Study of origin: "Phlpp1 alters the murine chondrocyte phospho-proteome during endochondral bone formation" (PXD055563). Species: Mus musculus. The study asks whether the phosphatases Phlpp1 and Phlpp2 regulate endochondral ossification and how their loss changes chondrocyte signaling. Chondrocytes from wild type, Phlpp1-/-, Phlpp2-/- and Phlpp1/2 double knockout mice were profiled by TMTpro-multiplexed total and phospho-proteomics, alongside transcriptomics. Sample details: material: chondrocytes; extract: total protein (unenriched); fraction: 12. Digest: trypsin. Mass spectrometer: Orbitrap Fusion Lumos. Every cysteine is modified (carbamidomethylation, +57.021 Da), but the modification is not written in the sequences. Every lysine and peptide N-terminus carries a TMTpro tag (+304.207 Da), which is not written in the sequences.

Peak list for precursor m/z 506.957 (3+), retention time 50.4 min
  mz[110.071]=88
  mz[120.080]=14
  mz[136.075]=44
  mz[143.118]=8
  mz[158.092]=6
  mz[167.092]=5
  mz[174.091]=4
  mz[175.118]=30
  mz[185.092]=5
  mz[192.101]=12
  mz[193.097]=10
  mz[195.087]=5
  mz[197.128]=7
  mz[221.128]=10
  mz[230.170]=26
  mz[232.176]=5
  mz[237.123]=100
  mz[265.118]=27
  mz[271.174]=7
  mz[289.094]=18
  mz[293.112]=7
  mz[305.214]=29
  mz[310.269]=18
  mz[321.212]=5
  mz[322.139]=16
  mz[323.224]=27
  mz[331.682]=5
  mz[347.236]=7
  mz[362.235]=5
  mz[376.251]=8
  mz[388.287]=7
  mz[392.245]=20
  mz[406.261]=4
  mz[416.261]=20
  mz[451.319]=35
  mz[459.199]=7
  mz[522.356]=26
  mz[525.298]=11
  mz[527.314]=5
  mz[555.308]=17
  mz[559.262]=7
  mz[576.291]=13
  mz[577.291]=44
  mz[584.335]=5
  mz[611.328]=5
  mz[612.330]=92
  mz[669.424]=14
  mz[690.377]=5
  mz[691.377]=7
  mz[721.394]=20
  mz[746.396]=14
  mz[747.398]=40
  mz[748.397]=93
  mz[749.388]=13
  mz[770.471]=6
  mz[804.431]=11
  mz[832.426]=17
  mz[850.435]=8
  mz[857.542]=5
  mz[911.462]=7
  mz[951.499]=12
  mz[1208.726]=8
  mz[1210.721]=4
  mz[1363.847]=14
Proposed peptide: SYGHTFAK
Reliability: 99%
Modified residues: only the fixed ones | Monoisotopic mass: 1517.8488 Da | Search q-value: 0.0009 | Protein: Brefeldin A-inhibited guanine nucleotide-exchange protein 2 (Arfgef2, A2A5R2) | Location: 1368-1375 | Stretches of unproven order: none
Fragment annotation: 110.071 -> imm(H), 120.080 -> imm(F), 136.075 -> imm(Y), 305.214 -> cleaved tag, 392.245 -> b1, 451.319 -> y1, 459.199 -> internal-YGHT, 522.356 -> y2, 527.314 -> a2, 555.308 -> b2, 584.335 -> a3, 612.330 -> b3, 669.424 -> y3, 721.394 -> a4, 749.388 -> b4, 770.471 -> y4, 832.426 -> b5-H2O, 850.435 -> b5